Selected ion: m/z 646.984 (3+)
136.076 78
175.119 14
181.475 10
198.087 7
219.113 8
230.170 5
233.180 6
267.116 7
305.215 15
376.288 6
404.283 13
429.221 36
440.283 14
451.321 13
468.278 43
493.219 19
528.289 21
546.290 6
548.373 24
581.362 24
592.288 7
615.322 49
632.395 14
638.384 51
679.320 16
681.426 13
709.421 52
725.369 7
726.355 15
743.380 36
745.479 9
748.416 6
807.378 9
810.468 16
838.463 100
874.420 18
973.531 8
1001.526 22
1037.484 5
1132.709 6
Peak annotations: y1 +R at 175.12; y4 +GNM[Oxidation] at 493.22; y5 +V at 592.29; y6 +S at 679.32; y7 +Q at 807.38; b1 +[TMTpro]-Y at 468.28; b2 +L at 581.36; b3 +G at 638.38; b4 +A at 709.42; b5 +E at 838.46; b6 +Y at 1001.53; y4-CH4SO at 429.22; y5-CH4SO at 528.29; y6-CH4SO at 615.32; y7-CH4SO at 743.38; y8-CH4SO at 874.42; y9-CH4SO at 1037.48; a1 at 440.28; a4 at 681.43; a5 at 810.47; a6 at 973.53; imm(Y) at 136.08; tag ion at 305.22
Candidate: [TMTpro]-YLGAEYMQSVGNM[Oxidation]R
Est. probability: 99%
Mods: a TMTpro tag on the N-terminus and oxidation on M13
Formula: C77[13C]7H132N20[15N]2O26S2
Intensity explained: 80%
Bond coverage: 11 of 13
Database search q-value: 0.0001
Source protein: Serotransferrin (Tf, Q921I1)
Position in protein: 668-681
Measured neutral mass: 1937.930 Da

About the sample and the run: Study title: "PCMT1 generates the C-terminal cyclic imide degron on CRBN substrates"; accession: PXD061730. Organisms in this study: Homo sapiens and Mus musculus. Urea lysis, reduction and alkylation, methanol-chloroform precipitation, Lys-C/trypsin digestion, TMTpro 16-plex labelling, high-pH reverse-phase fractionation into 20 pooled fractions, LC-MS/MS on an Orbitrap Eclipse. Sample details: run type: fraction series; material: hippocampus; tmt channels: wild type and Crbn knockout mice (4 each); fraction: 14. Digestion enzyme: trypsin. The mass spectrometer used was Orbitrap Eclipse, with HCD as the fragmentation method.